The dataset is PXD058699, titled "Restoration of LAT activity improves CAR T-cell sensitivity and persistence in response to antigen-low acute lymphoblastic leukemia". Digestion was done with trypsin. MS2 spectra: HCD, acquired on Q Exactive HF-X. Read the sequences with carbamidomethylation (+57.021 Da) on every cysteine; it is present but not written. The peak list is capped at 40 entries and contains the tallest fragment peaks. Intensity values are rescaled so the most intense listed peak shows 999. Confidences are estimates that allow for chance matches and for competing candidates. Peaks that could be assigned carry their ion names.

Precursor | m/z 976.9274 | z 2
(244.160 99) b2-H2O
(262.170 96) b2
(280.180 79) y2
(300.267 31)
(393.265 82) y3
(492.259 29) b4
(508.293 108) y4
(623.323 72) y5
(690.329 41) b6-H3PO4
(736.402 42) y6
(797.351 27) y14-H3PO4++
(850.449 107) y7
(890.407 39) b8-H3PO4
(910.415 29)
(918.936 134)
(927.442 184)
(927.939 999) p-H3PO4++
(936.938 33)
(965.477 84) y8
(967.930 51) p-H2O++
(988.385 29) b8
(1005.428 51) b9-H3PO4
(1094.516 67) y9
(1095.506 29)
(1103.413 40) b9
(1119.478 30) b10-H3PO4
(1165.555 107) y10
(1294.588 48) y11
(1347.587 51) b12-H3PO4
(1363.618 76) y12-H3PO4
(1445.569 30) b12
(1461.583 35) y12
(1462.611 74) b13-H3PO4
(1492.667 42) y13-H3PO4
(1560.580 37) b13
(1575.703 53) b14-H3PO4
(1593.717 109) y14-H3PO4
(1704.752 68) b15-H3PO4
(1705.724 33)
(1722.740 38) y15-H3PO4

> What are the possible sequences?
K[+4.0251]ETES[+79.9663]EAEDNLDDLEK[+4.0251]
Probability correct: 0.99

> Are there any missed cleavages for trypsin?
None present.

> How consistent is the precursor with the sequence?
Calculated m/z 976.9266 implies an error of +0.8 ppm.

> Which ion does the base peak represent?
The signal at m/z 927.939 is annotated p-H3PO4++: the whole peptide after loss of phosphoric acid.